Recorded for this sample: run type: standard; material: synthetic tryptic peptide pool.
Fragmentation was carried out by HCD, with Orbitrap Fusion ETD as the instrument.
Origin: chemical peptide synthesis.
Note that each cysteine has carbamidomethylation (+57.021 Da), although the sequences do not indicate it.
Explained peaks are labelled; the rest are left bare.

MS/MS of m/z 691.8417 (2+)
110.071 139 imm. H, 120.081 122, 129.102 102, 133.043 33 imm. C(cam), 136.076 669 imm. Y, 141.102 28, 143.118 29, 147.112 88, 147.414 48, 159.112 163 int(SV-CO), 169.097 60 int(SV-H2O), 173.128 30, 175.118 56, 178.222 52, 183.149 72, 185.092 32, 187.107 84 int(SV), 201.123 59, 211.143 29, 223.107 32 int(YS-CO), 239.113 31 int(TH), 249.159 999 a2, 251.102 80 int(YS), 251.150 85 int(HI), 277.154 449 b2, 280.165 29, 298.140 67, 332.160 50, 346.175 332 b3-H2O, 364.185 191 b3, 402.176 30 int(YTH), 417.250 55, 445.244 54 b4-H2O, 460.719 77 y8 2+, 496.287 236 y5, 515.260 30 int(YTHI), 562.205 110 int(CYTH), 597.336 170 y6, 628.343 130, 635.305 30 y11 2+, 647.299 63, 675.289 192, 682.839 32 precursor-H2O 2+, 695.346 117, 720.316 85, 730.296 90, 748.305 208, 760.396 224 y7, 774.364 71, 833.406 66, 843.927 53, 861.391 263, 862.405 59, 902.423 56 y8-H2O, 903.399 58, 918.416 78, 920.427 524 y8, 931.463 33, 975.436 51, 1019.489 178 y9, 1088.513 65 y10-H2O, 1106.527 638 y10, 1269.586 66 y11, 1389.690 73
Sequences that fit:
- LYSVCYTHIGGL, probability 0.99
Modified residues: only the fixed ones
Error: -0.8 ppm
Backbone bonds with an ion: 7 of 11
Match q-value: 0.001
Termini: one end was not made by the enzyme
Order taken from the database: H8-L12